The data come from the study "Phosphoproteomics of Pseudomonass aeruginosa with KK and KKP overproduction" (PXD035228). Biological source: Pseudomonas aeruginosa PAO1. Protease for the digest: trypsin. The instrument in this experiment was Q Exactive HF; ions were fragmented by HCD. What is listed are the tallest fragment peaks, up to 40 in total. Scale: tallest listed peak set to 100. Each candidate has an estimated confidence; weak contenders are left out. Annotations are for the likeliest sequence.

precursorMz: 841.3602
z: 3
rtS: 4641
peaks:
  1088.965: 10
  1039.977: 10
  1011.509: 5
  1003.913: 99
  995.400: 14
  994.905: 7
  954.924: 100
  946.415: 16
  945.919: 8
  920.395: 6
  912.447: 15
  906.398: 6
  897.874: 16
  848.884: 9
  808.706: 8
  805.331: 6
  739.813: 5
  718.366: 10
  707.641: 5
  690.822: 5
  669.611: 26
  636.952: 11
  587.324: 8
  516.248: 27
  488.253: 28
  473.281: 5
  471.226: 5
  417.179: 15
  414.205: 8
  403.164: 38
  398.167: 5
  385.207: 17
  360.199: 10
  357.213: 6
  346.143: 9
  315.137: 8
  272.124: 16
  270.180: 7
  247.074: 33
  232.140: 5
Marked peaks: 232.140 -> y2; 247.074 -> b2; 270.180 -> internal VGL; 272.124 -> internal DVG; 346.143 -> b3; 360.199 -> y4; 385.207 -> internal DVGL; 398.167 -> internal PDGQ; 403.164 -> b4; 473.281 -> y5; 488.253 -> a5; 516.248 -> b5; 587.324 -> y6; 690.822 -> y14-H3PO4(2+); 718.366 -> y7; 739.813 -> y14(2+); 805.331 -> y15(2+); 808.706 -> prec-H3PO4(3+); 848.884 -> y17-H3PO4(2+); 897.874 -> y17(2+); 906.398 -> y18-H3PO4(2+); 912.447 -> y9; 954.924 -> y19-H3PO4(2+); 994.905 -> y19-H2O(2+); 995.400 -> y19-NH3(2+); 1003.913 -> y19(2+); 1011.509 -> y10; 1039.977 -> y21-H3PO4(2+); 1088.965 -> y21(2+)
Possible sequences:
* MDVGLPDGQMGNS(ph)EVGHMNLGAGR, 0.99
Mods: phosphorylation on S13; Elemental formula: C98H161N32O38PS3; Matched intensity: 82%; Cleavages seen: 14 of 23; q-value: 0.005; Protein match: 2,3-bisphosphoglycerate-independent phosphoglycerate mutase (gpmI, Q9HU53); Protein positions: 52-75; Taxon: Pseudomonas aeruginosa; Neutral mass: 2521.059 Da; Peptide ends: one end was not made by the enzyme